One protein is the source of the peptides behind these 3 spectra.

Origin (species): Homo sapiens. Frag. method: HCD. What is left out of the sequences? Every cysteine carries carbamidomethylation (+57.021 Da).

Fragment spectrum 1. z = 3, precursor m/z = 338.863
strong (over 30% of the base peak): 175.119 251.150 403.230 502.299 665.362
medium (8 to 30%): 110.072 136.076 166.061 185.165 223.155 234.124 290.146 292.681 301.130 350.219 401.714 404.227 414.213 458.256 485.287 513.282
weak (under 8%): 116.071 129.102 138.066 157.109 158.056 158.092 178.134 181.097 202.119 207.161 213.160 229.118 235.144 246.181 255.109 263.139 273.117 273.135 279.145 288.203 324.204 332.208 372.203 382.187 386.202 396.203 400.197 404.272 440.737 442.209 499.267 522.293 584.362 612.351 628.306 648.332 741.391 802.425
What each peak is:
175.119: y1 +R
290.146: y2 +D
403.230: y3 +L
202.119: y3 2+
502.299: y4 +V
665.362: y5 +Y
802.425: y6 +H
401.714: y6 2+
458.256: y7 2+ +I
213.160: b2 +VI
350.219: b3 +H
513.282: b4 +Y
612.351: b5 +V
157.109: y1-H2O
158.092: y1-NH3
273.117: y2-NH3
386.202: y3-NH3
648.332: y5-NH3
332.208: b3-H2O
185.165: a2
485.287: a4
223.155: int. IH-CO
229.118: int. LD
235.144: int. YV-CO
251.150: int. IH
263.139: int. YV
273.135: int. HY-CO
301.130: int. HY
400.197: int. HYV
414.213: int. IHY
110.072: immonium H
136.076: immonium Y
Peptide call: VIHYVLDR [confident]

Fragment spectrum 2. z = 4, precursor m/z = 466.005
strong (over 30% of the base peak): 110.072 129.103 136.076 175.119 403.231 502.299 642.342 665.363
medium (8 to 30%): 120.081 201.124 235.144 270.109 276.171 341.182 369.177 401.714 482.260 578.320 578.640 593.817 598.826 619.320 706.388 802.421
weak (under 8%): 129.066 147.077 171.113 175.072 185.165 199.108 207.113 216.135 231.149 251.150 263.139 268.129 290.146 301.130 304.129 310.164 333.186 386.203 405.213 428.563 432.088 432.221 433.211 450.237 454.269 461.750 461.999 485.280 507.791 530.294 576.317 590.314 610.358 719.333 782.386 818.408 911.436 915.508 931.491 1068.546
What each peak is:
175.119: y1 +R
290.146: y2 +D
403.231: y3 +L
502.299: y4 +V
665.363: y5 +Y
333.186: y5 2+
802.421: y6 +H
401.714: y6 2+
915.508: y7 +I
507.791: y8 2+ +V
593.817: y10 2+ +GD
642.342: y11 2+ +P
428.563: y11 3+
706.388: y12 2+ +K
216.135: b2 +KS
450.237: b4 +SF
530.294: b10 2+
598.826: b11 2+ +H
386.203: y3-NH3
199.108: b2-NH3
432.221: b4-H2O
433.211: b4-NH3
590.314: b11-NH3 2+
461.750: precursor-NH3 4+
147.077: int. SS-CO
175.072: int. SS
235.144: int. YV-CO
251.150: int. IH
263.139: int. YV
270.109: int. PGD
276.171: int. FK
301.130: int. HY
369.177: int. PGDV
482.260: int. PGDVI
619.320: int. PGDVIH
110.072: immonium H
120.081: immonium F
136.076: immonium Y
461.999: precursor-NH3 4+ M+1
Peptide call: KSSFKPGDVIHYVLDR [confident]

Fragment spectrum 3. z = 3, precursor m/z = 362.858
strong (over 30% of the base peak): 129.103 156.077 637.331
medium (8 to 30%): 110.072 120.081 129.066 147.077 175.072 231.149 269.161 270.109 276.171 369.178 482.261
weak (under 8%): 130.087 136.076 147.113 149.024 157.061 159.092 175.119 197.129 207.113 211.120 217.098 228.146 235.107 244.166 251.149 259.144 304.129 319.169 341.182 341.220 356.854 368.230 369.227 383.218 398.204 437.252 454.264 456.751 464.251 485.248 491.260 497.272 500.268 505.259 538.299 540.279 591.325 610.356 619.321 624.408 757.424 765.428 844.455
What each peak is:
156.077: y1 +H
269.161: y2 +I
368.230: y3 +V
540.279: y5 +GD
637.331: y6 +P
319.169: y6 2+
765.428: y7 +K
383.218: y7 2+
456.751: y8 2+ +F
500.268: y9 2+ +S
175.072: b2 +SS
251.149: y2-H2O
619.321: y6-H2O
491.260: y9-H2O 2+
157.061: b2-H2O
304.129: b3-H2O
147.077: a2
356.854: precursor-H2O 3+
207.113: int. SF-CO
217.098: int. SF-H2O
235.107: int. SF
270.109: int. PGD
276.171: int. FK
369.178: int. PGDV
398.204: int. KPGD
482.261: int. PGDVI
110.072: immonium H
120.081: immonium F
Peptide call: SSFKPGDVIH [confident]

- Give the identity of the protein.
  CMP-N-acetylneuraminate-poly-alpha-2,8-sialyltransferase (ST8SIA4, Q92187).

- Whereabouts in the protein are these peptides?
  KSSFKPGDVIHYVLDR (99-114), SSFKPGDVIH (100-109), VIHYVLDR (107-114).

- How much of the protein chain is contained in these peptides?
  16 of the 359 residues, or 4%.